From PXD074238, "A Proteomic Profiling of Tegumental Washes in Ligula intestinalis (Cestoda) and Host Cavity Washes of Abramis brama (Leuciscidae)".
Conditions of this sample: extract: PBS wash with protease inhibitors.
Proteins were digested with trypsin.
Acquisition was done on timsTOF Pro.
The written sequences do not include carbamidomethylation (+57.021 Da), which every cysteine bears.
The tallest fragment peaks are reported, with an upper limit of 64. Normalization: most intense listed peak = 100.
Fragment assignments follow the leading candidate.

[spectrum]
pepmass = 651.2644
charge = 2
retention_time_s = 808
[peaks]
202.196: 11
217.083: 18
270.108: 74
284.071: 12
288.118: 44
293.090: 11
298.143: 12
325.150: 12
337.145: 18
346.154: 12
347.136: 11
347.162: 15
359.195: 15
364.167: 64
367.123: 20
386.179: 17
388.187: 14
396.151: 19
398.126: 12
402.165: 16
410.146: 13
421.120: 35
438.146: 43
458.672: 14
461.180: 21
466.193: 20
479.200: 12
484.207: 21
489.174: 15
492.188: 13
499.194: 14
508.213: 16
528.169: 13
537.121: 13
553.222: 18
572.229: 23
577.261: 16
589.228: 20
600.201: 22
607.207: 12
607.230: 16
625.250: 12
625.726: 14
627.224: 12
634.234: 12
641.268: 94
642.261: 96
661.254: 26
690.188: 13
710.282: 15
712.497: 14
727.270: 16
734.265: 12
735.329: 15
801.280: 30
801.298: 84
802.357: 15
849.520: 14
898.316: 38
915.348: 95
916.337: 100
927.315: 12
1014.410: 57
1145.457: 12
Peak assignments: 364.167 y3; 641.268 y5; 801.298 y6; 915.348 y7; 1014.410 y8; 572.229 y9²⁺; 288.118 b3; 661.254 b6; 346.154 y3-H2O; 347.136 y3-NH3; 461.180 y4-NH3; 898.316 y7-NH3; 499.194 y8-NH3²⁺; 607.230 y10-NH3²⁺; 270.108 b3-H2O; 484.207 b5-NH3; 642.261 precursor-H2O²⁺; 217.083 int SE
Peptide matches:
1. ASEVNCYNCGK: 0.99
Modifications: only the fixed ones | Chemical formula: C51H80N16O20S2 | Precursor error: -2.6 ppm | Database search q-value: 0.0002 | Order taken from the database: A1-S2, Y7-N8, C9-K11